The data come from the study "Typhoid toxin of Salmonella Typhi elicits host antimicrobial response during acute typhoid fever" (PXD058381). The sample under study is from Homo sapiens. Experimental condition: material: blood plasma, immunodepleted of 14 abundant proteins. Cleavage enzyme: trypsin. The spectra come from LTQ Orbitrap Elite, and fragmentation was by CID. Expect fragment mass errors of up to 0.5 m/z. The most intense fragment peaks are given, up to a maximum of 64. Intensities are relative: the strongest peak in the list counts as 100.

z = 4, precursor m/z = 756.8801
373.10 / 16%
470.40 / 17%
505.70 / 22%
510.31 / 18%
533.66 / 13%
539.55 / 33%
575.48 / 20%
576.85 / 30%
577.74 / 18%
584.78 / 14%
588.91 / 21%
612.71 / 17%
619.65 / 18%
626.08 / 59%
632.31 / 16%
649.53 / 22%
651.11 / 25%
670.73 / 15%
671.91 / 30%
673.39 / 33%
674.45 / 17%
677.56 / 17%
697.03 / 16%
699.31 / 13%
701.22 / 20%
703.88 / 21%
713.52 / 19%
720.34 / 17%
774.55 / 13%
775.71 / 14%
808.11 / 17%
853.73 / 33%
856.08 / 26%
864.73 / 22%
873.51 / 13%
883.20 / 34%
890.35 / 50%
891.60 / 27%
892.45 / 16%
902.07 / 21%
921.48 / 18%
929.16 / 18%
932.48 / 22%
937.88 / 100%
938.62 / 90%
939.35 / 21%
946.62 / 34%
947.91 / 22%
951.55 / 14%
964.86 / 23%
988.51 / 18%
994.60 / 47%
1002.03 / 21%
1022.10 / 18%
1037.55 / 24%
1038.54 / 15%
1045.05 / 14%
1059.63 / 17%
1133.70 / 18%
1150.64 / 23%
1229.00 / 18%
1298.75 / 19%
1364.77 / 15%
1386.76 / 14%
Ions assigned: y6 673.39 | y10 1133.70 | y14++ 808.11 | y15++ 864.73 | y15+++ 576.85 | y16+++ 626.08 | y17++ 994.60 | b8 890.35 | b9 1037.55 | b10 1150.64 | b16++ 946.62 | y7 or b13++ 774.55 | b8-NH3 or b15-H2O++ 873.51 | y6 iso1 674.45 | b9 iso1 1038.54
Candidates:
1. M[Oxidation]PITYD[Dehydrated]NGFLFIHTDKPVYTPDQSVK: long shot
2. M[Oxidation]PIT[Dehydrated]YDNGFLFIHTDKPVYTPDQSVK: long shot